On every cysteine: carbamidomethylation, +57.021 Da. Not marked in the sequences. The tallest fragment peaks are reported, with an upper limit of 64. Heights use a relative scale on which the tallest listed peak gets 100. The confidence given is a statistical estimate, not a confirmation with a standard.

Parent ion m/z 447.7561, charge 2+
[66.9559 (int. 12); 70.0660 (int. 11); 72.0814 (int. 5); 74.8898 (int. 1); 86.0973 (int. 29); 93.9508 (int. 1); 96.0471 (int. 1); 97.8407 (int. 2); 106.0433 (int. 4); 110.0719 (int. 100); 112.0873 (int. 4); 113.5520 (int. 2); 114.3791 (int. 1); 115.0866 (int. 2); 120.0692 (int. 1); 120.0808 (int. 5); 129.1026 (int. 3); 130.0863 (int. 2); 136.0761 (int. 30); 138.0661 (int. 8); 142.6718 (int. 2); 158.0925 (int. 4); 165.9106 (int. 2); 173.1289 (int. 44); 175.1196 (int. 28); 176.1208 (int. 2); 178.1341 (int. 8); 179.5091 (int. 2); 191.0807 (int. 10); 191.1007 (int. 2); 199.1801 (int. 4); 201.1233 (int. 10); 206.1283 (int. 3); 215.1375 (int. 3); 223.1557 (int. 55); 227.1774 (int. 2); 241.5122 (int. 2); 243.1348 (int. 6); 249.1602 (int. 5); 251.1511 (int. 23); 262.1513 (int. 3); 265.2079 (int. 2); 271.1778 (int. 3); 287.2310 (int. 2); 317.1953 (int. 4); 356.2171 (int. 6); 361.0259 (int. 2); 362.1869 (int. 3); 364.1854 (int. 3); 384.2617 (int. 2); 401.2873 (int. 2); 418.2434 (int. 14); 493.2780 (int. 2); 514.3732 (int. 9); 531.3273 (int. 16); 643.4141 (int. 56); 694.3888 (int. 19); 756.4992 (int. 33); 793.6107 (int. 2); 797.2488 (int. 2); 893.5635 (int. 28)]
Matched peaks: 175.12 y1 +R | 317.20 y3 +AA | 418.24 y4 +T | 531.33 y5 +L | 694.39 y6 +Y | 201.12 b2 +SL | 364.19 b3 +Y | 158.09 y1-NH3 | 173.13 a2 | 86.10 immonium L/I | 112.09 immonium R-NH3 | 136.08 immonium Y | 176.12 y1 M+1
Plausible peptides:
- SLYLTAAR [firm]
Theoretical neutral mass: 893.4971 Da
Matched intensity: 32%
Bonds covered: 5 of 7
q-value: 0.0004
Taxon: Streptomyces rimosus
Neutral mass: 893.498 Da
Residues whose order the peaks leave open: S1-L2

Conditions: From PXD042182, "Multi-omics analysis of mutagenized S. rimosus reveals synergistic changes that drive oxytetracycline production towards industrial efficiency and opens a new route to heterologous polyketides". Organism: Streptomyces rimosus subsp. rimosus. The peptides come from proteins digested with trypsin. The experiment used Q Exactive HF as its mass spectrometer. Note that fragments of known charge are reported as if singly charged.